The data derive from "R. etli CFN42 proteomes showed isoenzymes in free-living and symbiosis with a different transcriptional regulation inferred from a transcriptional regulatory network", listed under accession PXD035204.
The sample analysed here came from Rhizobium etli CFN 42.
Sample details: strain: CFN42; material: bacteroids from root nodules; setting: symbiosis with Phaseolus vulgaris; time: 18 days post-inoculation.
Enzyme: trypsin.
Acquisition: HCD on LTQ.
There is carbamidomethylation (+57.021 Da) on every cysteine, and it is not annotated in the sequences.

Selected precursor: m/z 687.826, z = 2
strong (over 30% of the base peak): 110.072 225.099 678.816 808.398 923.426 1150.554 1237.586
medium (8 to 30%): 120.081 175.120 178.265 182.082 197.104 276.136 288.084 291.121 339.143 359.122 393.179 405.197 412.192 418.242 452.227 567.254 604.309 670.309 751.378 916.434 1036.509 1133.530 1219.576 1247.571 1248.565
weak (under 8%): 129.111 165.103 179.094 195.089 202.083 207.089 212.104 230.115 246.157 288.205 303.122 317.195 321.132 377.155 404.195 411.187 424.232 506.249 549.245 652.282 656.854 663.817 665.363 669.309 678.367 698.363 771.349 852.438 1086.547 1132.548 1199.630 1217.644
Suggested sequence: HSNLDGFGETAAR, near certain
Formula: C57H87N19O21
Explained intensity: 73%
Cleavages seen: 11 of 12
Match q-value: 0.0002
Protein's organism: Rhizobium etli
Assignments:
mz,ion
110.07,immonium H
1237.59,y_12
1150.55,y_11
678.82,p-H2O^2
808.40,y_8
225.10,b_2
923.43,y_9
175.12,y_1
1036.51,y_10
567.25,b_5
604.31,y_6
339.14,b_3
418.24,y_4
452.23,b_4
1219.58,y_12-H2O
1133.53,y_11-NH3
197.10,a_2
120.08,immonium F
751.38,y_7
321.13,b_3-H2O
424.23,a_4
771.35,b_7
549.25,b_5-H2O
246.16,y_2
1132.55,y_11-H2O
202.08,internal-SN
317.20,y_3
207.09,b_2-H2O